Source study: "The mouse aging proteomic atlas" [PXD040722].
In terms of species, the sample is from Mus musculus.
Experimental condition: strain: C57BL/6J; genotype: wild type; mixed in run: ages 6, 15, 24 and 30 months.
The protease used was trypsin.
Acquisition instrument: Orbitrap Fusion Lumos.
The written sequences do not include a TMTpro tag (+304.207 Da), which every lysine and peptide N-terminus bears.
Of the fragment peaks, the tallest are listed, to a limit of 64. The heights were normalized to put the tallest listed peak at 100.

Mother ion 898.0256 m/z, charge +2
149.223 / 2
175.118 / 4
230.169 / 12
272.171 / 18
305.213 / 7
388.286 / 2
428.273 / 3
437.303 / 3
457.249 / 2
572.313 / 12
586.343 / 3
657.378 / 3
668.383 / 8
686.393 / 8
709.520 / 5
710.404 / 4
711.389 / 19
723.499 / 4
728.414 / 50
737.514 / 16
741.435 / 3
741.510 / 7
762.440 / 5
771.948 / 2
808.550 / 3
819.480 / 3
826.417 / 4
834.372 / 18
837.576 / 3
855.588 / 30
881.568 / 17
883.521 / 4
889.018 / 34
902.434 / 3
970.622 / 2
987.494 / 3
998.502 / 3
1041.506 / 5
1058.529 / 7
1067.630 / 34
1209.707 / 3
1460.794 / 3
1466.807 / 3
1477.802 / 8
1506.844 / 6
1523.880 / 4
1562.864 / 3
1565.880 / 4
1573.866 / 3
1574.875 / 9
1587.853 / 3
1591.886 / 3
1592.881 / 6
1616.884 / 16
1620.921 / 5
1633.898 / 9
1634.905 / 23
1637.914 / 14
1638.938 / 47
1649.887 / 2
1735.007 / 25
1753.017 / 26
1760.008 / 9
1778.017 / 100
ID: KAGSDAAASRPR
Estimated confidence: secure, 99%
Modified residues: only the fixed ones
Chemical formula: C63[13C]14H133N21[15N]4O23
Precursor error: +0.5 ppm
Protein's organism: Mus musculus
Residues whose order the peaks leave open: G3-D5, A8-S9
Assigned peaks: 728.414 (y7); 1067.630 (b5); 889.018 (precursor-H2O 2+); 711.389 (y7-NH3); 272.171 (y2); 737.514 (b1); 1058.529 (y11); 305.213 (intact tag); 1506.844 (b10-NH3); 762.440 (b10 2+); 1041.506 (y11-NH3); 1620.921 (b11); 709.520 (a1); 710.404 (y7-H2O); 175.118 (y1); 1523.880 (b10); 826.417 (y8-NH3); 657.378 (y6); 808.550 (b2); 987.494 (y10); 586.343 (y5); 837.576 (a3); 428.273 (y3); 1209.707 (b7)